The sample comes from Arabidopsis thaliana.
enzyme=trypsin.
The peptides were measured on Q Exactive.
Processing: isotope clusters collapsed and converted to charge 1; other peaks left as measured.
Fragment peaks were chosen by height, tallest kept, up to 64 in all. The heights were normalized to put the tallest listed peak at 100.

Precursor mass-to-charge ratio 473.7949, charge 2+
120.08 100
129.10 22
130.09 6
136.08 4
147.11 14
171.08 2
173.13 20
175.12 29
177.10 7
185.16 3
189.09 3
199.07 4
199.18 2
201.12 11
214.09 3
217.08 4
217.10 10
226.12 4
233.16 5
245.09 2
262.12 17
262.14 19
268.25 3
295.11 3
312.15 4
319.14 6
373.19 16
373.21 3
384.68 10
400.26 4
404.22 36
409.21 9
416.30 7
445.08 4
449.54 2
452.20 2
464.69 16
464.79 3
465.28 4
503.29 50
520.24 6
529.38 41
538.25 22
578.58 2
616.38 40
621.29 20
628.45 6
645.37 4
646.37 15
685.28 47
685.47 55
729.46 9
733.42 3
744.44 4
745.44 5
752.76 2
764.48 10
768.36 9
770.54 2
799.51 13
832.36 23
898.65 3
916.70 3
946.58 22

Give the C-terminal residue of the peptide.
Arginine [R].

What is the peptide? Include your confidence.
FNGVILKR
Conf.: very high

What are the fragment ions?
- imm(F), 120.08
- y6, 685.47
- y4, 529.38
- y1, 175.12
- precursor, 946.58
- b2, 262.12
- y7, 799.51
- y3, 416.30
- y5, 628.45
- b3, 319.14
- y7²⁺, 400.26
- precursor-NH3²⁺, 465.28
- precursor-H2O²⁺, 464.79
- b2-NH3, 245.09

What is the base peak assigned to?
The ion imm(F) gives the peak at m/z 120.08; it corresponds to the immonium ion of phenylalanine.